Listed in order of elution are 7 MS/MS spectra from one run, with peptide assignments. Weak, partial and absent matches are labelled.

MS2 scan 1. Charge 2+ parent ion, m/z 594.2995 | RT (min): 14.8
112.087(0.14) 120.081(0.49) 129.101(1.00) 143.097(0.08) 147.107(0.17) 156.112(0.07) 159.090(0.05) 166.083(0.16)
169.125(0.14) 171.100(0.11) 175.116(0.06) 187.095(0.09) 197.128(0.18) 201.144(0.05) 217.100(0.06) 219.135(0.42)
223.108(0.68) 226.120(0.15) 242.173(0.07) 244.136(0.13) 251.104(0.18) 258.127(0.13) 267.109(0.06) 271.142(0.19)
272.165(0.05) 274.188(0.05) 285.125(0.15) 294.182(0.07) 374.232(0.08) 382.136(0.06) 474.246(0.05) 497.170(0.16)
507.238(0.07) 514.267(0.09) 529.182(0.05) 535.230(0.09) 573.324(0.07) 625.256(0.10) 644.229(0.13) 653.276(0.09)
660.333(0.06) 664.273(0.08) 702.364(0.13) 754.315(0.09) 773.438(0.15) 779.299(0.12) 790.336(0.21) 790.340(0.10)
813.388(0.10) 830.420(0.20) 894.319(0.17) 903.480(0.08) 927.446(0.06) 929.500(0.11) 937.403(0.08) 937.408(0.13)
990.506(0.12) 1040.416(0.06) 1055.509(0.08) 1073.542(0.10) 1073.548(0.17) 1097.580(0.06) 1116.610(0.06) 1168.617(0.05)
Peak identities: 112.087 is Imm-R-NH3, 175.116 is y1, 474.246 is y4, 573.324 is y5, 702.364 is y6, 813.388 is y7-NH3, 830.420 is y7, 929.500 is y8
Candidate peptides: {"EGAVQEVMAPR as its M+1 isotope": "90%"}
Formula: C49H83N15O17S
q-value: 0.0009

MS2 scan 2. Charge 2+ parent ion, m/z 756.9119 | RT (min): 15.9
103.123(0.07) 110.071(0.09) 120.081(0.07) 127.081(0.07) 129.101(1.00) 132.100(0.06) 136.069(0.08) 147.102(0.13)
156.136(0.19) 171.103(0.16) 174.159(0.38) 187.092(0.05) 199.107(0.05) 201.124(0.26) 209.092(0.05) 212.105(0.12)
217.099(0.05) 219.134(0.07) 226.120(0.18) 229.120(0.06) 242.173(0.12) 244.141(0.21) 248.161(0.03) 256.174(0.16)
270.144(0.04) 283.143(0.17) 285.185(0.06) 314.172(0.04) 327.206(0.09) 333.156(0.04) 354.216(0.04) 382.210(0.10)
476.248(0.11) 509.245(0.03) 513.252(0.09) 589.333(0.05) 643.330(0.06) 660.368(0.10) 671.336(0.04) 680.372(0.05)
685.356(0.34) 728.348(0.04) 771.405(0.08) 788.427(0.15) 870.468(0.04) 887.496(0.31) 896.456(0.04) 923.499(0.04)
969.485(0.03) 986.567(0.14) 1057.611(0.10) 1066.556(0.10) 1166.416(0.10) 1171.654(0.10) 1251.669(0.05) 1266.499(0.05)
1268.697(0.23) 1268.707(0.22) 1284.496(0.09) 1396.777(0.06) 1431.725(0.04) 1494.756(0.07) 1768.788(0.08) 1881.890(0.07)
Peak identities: 129.101 is y1-H2O, 226.120 is b2-H2O, 248.161 is y2, 283.143 is internal PNA, 327.206 is internal VVQ, 382.210 is internal PNAV, 476.248 is y4, 589.333 is y5, 660.368 is y6, 771.405 is y7-NH3, 788.427 is y7, 870.468 is y8-NH3, 887.496 is y8, 923.499 is b9, 986.567 is y9, 1057.611 is y10, 1171.654 is y11, 1251.669 is y12-NH3, 1268.697 is y12
Candidate peptides: {"DKPNAVVQAINNTK as its M+1 isotope": "99%"}
Formula: C64H110N20O22
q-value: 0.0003

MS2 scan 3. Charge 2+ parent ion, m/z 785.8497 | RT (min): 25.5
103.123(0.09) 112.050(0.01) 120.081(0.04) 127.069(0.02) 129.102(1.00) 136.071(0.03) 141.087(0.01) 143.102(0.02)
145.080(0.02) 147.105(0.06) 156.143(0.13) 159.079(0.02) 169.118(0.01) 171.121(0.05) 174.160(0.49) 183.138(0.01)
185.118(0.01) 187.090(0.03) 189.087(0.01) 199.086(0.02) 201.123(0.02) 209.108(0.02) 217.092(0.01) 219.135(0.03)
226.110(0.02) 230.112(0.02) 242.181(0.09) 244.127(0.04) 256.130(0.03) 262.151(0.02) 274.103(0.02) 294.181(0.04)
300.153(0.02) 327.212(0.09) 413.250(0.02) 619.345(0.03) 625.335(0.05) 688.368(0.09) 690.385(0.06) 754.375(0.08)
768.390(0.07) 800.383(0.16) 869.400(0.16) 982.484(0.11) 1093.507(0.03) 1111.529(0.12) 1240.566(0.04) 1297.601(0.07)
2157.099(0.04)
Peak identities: 262.151 is y2, 274.103 is b3, 625.335 is y5, 754.375 is y6, 869.400 is y7, 982.484 is y8, 1093.507 is y9-H2O, 1111.529 is y9, 1240.566 is y10, 1297.601 is y11
Candidate peptides: {"N[Deamidated]GTGEEIDESLYSR": "90%"}
Formula: C64H99N17O29

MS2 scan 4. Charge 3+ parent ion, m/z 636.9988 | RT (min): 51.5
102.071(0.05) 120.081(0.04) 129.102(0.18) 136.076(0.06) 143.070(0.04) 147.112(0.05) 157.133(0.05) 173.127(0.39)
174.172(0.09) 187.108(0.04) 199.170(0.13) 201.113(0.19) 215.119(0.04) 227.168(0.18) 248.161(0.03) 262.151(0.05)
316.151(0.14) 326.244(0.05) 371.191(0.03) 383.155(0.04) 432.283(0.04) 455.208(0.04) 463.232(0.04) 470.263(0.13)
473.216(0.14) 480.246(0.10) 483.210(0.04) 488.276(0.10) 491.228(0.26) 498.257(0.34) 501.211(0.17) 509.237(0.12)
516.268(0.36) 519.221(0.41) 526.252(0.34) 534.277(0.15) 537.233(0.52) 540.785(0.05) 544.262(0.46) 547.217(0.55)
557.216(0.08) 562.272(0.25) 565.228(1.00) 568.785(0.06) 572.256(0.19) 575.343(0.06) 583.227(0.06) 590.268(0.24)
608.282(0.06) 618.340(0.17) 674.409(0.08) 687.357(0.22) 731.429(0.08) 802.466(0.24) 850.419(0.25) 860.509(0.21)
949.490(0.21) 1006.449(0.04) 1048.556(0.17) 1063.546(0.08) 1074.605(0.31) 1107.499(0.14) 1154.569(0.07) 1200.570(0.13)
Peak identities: 129.102 is y1-H2O, 136.076 is Imm-Y, 147.112 is y1, 248.161 is y2, 383.155 is b4-H2O, 432.283 is y4, 618.340 is y6, 731.429 is y7, 802.466 is y8, 1006.449 is b10
Candidate peptides: {"EAAEYLASNGVAIADLATK as its M+2 isotope": "80%"}

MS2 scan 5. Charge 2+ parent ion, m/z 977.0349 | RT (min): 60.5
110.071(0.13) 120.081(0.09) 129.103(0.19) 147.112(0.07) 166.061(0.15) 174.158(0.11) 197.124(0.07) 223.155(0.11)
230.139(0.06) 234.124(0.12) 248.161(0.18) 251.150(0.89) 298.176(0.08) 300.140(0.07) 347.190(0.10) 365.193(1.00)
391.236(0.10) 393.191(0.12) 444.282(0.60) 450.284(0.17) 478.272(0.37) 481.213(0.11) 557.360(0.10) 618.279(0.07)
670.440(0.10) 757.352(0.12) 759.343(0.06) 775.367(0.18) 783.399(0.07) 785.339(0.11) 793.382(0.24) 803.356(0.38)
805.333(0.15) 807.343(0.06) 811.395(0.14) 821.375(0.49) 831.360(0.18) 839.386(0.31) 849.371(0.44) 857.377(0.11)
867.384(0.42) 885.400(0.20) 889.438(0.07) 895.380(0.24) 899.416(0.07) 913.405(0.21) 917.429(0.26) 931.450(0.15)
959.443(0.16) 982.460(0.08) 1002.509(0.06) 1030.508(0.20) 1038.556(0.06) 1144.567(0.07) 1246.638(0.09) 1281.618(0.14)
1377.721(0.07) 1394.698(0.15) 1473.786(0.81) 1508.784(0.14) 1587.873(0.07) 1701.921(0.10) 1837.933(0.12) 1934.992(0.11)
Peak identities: 110.071 is Imm-H, 129.103 is y1-H2O, 147.112 is y1, 223.155 is a2, 248.161 is y2, 251.150 is b2, 298.176 is internal PVT, 365.193 is b3, 444.282 is y4, 450.284 is a4, 478.272 is b4, 557.360 is y5, 618.279 is internal PDEYL, 670.440 is y6, 982.460 is b8, 1281.618 is b11, 1394.698 is b12, 1473.786 is y13
Candidate peptides: {"LHNIPDEYLADLLPVTK as its M+2 isotope": "99%"}
Formula: C90H143N21O27
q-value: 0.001

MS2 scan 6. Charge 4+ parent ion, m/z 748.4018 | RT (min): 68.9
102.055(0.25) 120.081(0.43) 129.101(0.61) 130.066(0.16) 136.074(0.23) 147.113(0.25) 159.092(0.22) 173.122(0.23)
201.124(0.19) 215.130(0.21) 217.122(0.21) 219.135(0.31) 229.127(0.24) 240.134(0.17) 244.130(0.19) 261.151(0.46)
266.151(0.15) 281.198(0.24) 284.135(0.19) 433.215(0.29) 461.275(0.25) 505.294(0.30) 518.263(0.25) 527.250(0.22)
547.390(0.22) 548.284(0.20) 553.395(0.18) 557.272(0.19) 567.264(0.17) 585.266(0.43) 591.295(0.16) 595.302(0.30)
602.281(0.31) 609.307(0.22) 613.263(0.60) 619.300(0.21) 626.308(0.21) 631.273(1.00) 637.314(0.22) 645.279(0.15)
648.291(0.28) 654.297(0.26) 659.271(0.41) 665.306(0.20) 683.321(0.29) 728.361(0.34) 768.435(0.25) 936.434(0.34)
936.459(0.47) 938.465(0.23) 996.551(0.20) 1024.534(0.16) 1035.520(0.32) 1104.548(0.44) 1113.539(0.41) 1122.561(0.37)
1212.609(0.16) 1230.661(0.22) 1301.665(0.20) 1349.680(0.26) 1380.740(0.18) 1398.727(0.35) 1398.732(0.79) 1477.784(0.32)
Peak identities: 102.055 is Imm-E, 129.101 is y1-H2O, 136.074 is Imm-Y, 147.113 is y1, 201.124 is a2, 240.134 is internal PAA, 244.130 is y2-NH3, 261.151 is y2, 266.151 is internal APP, 461.275 is y4, 768.435 is y7, 996.551 is y9, 1113.539 is b11, 1212.609 is b12, 1230.661 is y11, 1301.665 is y12, 1380.740 is y13-H2O, 1398.732 is y13, 1477.784 is b15-H2O
Candidate peptides: {"LN[Deamidated]SASIPSNVEVVIAPPAAYLDHAVSLNK": "65%", "LNSASIPSN[Deamidated]VEVVIAPPAAYLDHAVSLNK": "20%"}

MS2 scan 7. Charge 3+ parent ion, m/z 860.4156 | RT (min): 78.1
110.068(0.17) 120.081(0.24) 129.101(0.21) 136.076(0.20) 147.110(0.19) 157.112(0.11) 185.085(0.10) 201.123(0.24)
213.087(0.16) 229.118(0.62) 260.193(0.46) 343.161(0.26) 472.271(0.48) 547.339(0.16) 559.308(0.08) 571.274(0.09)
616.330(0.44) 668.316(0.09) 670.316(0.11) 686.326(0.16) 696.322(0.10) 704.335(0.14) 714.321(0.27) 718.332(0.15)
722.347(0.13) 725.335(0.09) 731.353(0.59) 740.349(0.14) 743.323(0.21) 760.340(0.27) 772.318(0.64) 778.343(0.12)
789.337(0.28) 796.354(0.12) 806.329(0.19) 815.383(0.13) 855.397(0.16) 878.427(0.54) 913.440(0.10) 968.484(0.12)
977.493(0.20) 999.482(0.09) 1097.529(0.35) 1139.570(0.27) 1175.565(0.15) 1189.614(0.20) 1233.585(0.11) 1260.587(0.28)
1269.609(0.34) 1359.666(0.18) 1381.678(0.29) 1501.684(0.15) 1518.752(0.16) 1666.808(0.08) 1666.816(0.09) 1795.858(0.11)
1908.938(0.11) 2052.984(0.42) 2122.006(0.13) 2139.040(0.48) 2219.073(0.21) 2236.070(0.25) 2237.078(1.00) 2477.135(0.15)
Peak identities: 120.081 is Imm-F, 129.101 is y1-H2O, 136.076 is Imm-Y, 201.123 is a2, 213.087 is internal PD, 229.118 is b2, 260.193 is y2, 343.161 is b3, 472.271 is y4, 559.308 is y5, 571.274 is internal PSGSLE, 616.330 is y6, 714.321 is y7-NH3, 731.353 is y7, 878.427 is y8, 977.493 is y9, 1233.585 is y22++, 1269.609 is y11, 1666.808 is y14, 1795.858 is y15, 1908.938 is y16, 2052.984 is y18, 2122.006 is y19-H2O, 2219.073 is y20-H2O, 2237.078 is y20
Candidate peptides: {"LDNPSGSLEFHLEYVFN[Deamidated]GSPDIK": "99%"}
Formula: C117H171N27O39
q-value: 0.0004

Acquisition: Enzyme: trypsin.